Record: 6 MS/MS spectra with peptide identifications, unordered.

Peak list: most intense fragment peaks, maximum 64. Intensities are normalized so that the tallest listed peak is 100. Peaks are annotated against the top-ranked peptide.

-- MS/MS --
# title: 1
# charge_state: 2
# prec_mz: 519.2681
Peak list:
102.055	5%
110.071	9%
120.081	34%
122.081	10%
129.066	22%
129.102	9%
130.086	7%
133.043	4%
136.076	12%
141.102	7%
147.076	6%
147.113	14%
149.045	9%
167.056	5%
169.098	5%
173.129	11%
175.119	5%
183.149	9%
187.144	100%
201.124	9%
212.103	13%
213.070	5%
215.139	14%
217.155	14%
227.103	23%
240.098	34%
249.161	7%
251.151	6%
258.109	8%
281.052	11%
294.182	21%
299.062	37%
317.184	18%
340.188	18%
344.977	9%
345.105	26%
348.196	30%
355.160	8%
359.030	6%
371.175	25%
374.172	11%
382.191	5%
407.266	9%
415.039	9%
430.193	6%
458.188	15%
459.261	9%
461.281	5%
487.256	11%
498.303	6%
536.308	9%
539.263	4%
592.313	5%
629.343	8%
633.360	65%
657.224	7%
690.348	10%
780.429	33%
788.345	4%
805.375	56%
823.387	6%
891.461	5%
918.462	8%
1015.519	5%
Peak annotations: {"y1": 147.113, "y2": 294.182, "y3": 407.266, "y4": 536.308, "y5": 633.360, "y5^2+": 317.184, "y6": 780.429, "b2": 258.109, "y1-18": 129.102, "y1-17": 130.086, "y7-17": 891.461, "b2-18": 240.098, "a1": 102.055, "int. PEI": 340.188, "int. FPE": 374.172, "int. FPEI": 487.256, "Imm-F": 120.081}
Call: EQFPEIFK (prob. 0.99)
PTMs: none | Theoretical neutral mass: 1036.5229 Da | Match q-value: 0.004 | From protein: MCG1035416 (mCG_1035416, A0ABJ3HKR0)

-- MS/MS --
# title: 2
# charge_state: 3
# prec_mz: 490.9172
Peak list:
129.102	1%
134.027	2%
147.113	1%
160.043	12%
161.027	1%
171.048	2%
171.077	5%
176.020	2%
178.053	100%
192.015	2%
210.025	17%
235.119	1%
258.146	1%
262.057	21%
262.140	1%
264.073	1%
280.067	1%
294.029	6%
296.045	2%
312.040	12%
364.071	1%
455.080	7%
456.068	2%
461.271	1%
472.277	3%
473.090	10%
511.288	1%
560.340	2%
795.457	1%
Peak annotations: {"y1": 147.113, "y4": 461.271, "y5": 560.340, "b2": 235.119, "y1-18": 129.102, "y2-17": 258.146}
Call: HPSSTQC[+57.0215]LVSVQK (prob. 0.90)
PTMs: carbamidomethylation on C7 | Theoretical neutral mass: 1469.7297 Da | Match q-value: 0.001 | From protein: Nuclear mitotic apparatus protein 1 (Numa1, E9Q7G0)

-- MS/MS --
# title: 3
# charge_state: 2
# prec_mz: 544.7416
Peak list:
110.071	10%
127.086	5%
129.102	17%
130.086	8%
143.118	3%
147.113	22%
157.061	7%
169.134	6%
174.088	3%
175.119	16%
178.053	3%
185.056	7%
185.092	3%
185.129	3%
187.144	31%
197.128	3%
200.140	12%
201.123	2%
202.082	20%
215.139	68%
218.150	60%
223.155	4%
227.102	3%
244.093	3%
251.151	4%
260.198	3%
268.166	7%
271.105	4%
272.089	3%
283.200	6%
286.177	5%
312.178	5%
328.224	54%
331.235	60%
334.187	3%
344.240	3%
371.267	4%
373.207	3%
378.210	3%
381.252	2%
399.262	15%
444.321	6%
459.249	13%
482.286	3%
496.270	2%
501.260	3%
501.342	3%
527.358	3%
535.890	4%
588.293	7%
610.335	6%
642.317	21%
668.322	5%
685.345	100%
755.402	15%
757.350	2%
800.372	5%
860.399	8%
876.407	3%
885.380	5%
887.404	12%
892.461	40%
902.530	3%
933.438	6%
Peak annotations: {"y1": 175.119, "y2": 312.178, "y3": 459.249, "y4": 588.293, "y5": 685.345, "y6": 800.372, "y7": 887.404, "b2": 202.082, "y5-17": 668.322, "b2-17": 185.056, "b3-18": 271.105, "b3-17": 272.089, "a2": 174.088, "Imm-H": 110.071}
Call: SNSDPEFHR (prob. 0.99)
PTMs: none | Theoretical neutral mass: 1087.4683 Da | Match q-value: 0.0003 | From protein: BCLAF1 and THRAP3 family member 3 (Bclaf3, A2AG58)

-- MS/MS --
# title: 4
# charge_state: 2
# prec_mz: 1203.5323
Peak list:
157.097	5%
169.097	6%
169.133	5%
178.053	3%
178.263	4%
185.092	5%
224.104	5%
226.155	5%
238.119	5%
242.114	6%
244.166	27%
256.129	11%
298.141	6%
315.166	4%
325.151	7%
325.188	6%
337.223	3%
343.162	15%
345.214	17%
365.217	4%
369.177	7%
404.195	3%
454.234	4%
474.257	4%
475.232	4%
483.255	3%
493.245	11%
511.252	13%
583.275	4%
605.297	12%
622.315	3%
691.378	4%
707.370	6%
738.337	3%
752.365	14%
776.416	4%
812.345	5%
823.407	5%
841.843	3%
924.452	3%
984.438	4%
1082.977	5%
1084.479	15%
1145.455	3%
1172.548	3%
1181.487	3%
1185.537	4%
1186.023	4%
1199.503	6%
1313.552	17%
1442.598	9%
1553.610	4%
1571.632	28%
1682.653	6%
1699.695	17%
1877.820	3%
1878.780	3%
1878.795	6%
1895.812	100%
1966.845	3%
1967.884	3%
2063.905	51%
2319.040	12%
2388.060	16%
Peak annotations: {"y2": 244.166, "y3": 345.214, "y4": 474.257, "y5": 605.297, "y6": 752.365, "y7": 823.407, "y8": 924.452, "y9": 1084.479, "y10": 1199.503, "y11": 1313.552, "y12": 1442.598, "y13": 1571.632, "y14": 1699.695, "y16": 1895.812, "y17": 1966.845, "y18": 2063.905, "y19^2+": 1082.977, "y21": 2319.040, "b2": 185.092, "b3": 242.114, "b4": 343.162, "b6": 511.252, "b8": 707.370, "y2-18": 226.155, "y10-18": 1181.487, "y13-18": 1553.610, "y14-17": 1682.653, "y14-17^2+": 841.843, "y16-18": 1877.820, "y16-17": 1878.795, "b3-18": 224.104, "b4-18": 325.151, "b6-18": 493.245, "a2": 157.097, "a4": 315.166, "a6": 483.255, "int. PA": 169.097, "int. PGT-18": 238.119, "int. PGT": 256.129, "int. PVQ": 325.188, "int. PAPV": 365.217, "int. PVQE": 454.234, "int. PVQEE": 583.275, "int. PAPVQE": 622.315}
Call: SPGTPAPVQEENDC[+57.0215]TAFMETPK (prob. 0.99)
PTMs: carbamidomethylation on C14 | Theoretical neutral mass: 2405.0515 Da | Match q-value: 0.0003 | From protein: Proliferation marker protein Ki-67 (Mki67, E9PVX6)

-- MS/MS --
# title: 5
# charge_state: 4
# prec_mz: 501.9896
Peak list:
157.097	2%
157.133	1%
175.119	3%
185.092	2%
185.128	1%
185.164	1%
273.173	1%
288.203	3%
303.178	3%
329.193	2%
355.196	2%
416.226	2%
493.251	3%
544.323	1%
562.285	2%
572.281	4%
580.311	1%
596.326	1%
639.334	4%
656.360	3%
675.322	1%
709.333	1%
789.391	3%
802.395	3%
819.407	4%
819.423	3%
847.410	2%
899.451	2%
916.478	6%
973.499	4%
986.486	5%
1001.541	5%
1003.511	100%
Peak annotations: {"y1": 175.119, "y2": 303.178, "y5": 572.281, "y6": 709.333, "b3": 355.196, "b5": 580.311, "y7-18": 819.423}
Call: KPEPQQDEESKHPGDQR (prob. 0.90)
PTMs: none | Theoretical neutral mass: 2003.9297 Da | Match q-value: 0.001 | From protein: Ubiquitin carboxyl-terminal hydrolase 36 (Usp36, B1AQJ2)

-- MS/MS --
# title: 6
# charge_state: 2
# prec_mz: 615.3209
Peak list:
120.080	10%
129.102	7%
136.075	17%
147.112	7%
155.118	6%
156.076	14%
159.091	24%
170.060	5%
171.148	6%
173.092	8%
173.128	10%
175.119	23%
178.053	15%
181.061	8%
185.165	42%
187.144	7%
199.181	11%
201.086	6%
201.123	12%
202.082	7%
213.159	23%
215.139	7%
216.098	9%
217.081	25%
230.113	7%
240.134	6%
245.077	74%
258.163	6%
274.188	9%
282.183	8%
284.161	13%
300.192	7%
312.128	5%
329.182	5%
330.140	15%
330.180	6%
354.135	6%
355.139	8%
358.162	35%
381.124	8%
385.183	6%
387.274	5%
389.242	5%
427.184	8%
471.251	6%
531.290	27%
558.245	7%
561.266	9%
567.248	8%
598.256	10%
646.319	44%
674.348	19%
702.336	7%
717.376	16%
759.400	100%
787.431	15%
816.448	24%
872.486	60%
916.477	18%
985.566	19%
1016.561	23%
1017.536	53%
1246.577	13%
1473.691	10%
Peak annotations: {"y1": 175.119, "y2": 274.188, "y4": 531.290, "y5": 646.319, "y6": 759.400, "y7": 872.486, "y8": 985.566, "b2": 245.077, "b3": 358.162, "b4": 471.251, "a2": 217.081}
Call: DELLLDQEVR (prob. 0.99)
PTMs: none | Theoretical neutral mass: 1228.6299 Da | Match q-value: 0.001 | From protein: 2'-5'-oligoadenylate synthase-like protein 2 (Oasl2, Q9Z2F2)

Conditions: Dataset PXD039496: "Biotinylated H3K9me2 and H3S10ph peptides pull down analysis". The sample was taken from Mus musculus. Mouse spermatogonial stem cells were differentiated in vitro for 48 h by co-culture with testicular somatic cells, and lysates were used for pull-down with biotinylated histone H3 peptides. Unmodified H3, H3K9me2 and H3S10ph peptide baits (three replicates each) were compared to identify modification-specific binding proteins. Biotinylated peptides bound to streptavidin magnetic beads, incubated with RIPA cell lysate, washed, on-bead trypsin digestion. Digest: trypsin. Analysis was carried out on Orbitrap Fusion Lumos. Processing: isotope clusters collapsed and converted to charge 1; other peaks left as measured.